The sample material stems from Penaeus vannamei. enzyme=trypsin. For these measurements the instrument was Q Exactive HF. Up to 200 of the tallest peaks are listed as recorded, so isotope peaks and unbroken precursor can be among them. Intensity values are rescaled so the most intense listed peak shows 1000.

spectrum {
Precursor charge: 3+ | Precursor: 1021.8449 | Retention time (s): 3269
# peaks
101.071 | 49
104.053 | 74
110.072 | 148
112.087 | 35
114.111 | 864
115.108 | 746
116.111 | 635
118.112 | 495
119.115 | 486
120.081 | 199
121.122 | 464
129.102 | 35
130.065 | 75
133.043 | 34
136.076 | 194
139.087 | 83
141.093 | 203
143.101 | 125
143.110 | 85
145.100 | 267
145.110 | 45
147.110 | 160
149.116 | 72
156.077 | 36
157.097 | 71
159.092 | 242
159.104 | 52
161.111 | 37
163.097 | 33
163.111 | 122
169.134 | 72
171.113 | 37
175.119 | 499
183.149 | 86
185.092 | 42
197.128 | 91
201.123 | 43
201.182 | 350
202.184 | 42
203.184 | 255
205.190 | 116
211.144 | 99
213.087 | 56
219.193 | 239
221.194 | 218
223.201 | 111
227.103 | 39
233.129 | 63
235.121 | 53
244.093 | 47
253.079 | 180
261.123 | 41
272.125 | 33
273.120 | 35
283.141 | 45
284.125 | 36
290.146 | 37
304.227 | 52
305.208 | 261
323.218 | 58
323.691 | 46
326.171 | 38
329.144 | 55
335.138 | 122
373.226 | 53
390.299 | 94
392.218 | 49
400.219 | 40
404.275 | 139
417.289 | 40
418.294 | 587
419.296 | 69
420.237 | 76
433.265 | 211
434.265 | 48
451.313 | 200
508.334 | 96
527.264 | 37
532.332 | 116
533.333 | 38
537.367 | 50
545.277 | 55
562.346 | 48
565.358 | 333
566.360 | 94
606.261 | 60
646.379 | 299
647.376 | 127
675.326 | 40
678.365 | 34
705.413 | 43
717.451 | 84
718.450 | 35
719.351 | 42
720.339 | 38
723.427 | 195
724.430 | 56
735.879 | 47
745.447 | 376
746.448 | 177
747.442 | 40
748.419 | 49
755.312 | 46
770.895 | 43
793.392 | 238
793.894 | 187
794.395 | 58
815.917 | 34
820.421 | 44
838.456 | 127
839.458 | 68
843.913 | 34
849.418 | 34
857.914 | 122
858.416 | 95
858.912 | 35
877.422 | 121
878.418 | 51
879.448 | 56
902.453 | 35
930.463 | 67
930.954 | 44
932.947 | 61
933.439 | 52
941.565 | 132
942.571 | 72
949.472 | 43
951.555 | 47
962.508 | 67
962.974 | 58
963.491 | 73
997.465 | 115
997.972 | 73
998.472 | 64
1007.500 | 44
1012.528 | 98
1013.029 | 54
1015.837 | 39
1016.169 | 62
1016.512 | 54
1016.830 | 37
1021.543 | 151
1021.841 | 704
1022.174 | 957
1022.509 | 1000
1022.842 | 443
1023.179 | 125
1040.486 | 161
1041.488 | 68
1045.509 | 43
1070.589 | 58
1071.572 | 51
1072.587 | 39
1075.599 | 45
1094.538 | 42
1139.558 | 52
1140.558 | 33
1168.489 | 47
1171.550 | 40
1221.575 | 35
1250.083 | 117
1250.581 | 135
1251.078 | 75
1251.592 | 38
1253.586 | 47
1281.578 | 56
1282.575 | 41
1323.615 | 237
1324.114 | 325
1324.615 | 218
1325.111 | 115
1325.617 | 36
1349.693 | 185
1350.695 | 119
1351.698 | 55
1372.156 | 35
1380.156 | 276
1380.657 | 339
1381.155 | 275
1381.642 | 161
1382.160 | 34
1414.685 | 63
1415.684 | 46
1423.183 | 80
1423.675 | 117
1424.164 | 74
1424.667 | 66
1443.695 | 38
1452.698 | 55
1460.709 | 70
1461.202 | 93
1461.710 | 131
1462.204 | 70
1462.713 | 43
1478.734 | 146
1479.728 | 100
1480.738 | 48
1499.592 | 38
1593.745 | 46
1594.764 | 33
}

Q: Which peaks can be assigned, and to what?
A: parent+++ iso2 = 1022.509 | parent+++ iso1 = 1022.174 | reporter = 114.111 | reporter = 115.108 | parent+++ = 1021.841 | reporter = 116.111 | b1+ = 418.294 | y1+ = 175.119 | reporter = 118.112 | reporter = 119.115 | reporter = 121.122 | parent+++ iso3 = 1022.842 | b2+ = 565.358 | y23++ iso1 = 1324.114 | b11++ = 793.392 | y23++ = 1323.615 | y23++ iso2 = 1324.615 | b4+ = 723.427 | Y immonium = 136.076 | b11++ iso1 = 793.894 | y12+ = 1349.693 | y9+ = 1040.486 | y13+ = 1478.734 | y22++ iso1 = 1250.581 | b12++ = 857.914 | y8+ = 877.422 | y12+ iso1 = 1350.695 | y22++ = 1250.083 | y17++ = 997.465 | y23++ iso3 = 1325.111 | y13+ iso1 = 1479.728 | b15++ = 1012.528 | b12++ iso1 = 858.416 | b2+ iso1 = 566.360 | a1+ = 390.299 | y22++ iso2 = 1251.078 | M immonium = 104.053 | y17++ iso1 = 997.972 | y13-H2O+ = 1460.709 | b1+ iso1 = 419.296 | y9+ iso1 = 1041.488 | y17++ iso2 = 998.472 | parent-H2O+++ iso1 = 1016.169 | y16++ = 932.947 | y5+ = 606.261 | b11++ iso2 = 794.395 | b7+ = 1070.589 | b14++ = 962.974 | b4+ iso1 = 724.430 | y12+ iso2 = 1351.698 | parent-H2O+++ iso2 = 1016.512 | b15++ iso1 = 1013.029 | y10+ = 1139.558 | y8+ iso1 = 878.418 | a2+ = 537.367 | Q immonium = 101.071 | y13+ iso2 = 1480.738 | b10++ = 735.879 | y14+ = 1593.745 | b4-H2O+ = 705.413 | y6+ = 719.351 | internal TLGQ = 400.219 | parent-H2O+++ = 1015.837 | y2+ = 290.146 | b12++ iso2 = 858.912 | y2-NH3+ = 273.120 | y21++ = 1221.575 | R-NH3 immonium = 112.087 | b9++ = 678.365 | b12-NH3++ = 849.418 | y10+ iso1 = 1140.558

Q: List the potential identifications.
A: (+304.21)-LFGTFAEERDDEPLVYGTLGQMDR
Assignment confidence: 99%

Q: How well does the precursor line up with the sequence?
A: Theoretical m/z = 1021.8393, thus error = +5.4 ppm.

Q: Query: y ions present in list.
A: y1, y2, y5, y6, y8, y9, y10, y12, y13, y14, y16, y17, y21, y22 and y23.

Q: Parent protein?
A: Alkylglycerol monooxygenase (C7M84_020201, A0A423UBG1), residues 255 to 278.

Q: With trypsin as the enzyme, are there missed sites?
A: 1 altogether: after R9.